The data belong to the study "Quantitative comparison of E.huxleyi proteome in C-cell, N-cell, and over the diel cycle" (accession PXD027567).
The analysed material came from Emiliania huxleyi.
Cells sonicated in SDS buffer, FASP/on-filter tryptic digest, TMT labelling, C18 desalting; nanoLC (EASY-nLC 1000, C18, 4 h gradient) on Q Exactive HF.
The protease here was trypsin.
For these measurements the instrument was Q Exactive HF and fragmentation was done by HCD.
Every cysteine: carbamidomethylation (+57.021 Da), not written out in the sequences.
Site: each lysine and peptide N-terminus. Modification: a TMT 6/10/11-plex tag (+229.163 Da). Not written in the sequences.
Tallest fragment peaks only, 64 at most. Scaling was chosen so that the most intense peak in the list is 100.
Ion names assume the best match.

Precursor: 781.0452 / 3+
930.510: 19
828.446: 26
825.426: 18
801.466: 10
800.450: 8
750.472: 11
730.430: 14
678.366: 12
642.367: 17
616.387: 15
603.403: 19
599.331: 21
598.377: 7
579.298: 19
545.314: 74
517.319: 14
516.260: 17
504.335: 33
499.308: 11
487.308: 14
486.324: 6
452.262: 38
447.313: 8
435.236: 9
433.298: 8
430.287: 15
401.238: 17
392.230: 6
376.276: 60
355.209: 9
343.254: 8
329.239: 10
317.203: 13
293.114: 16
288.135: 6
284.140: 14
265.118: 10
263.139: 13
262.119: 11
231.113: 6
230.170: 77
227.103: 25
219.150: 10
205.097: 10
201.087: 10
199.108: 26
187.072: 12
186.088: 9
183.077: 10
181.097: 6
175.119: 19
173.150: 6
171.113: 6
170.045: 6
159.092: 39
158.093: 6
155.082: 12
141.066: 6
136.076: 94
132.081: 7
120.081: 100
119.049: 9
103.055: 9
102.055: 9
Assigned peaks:
175.119  y1
516.260  y4
317.203  b1
430.287  b2
545.314  b3
642.367  b4
828.446  b5
158.093  y1-NH3
355.209  y3-CH4SO
452.262  y4-CH4SO
599.331  y5-CH4SO
825.426  y7-CH4SO
517.319  a3
800.450  a5
102.055  immonium E
120.081  immonium F
136.076  immonium Y
159.092  immonium W
230.170  tag ion
Best candidate: SLDPWYEANFPEFPPM[Oxidation]R (confidence 0.90)
Molecular formula: C107[13C]4H154N23[15N]O30S
Mass error: +2.1 ppm
Share of listed intensity explained: 52%
Backbone bonds with an ion: 7 of 16
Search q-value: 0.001
Observed mass: 2340.114 Da
Apparently also in the isolation window: VTSVNAELGEFGGVFVQK, 3+, precursor 780.44. Ions: y1 376.276, y2 504.335, y3 603.403, b4 616.387, b5 730.430, y4 750.472, b6 801.466, b7 930.510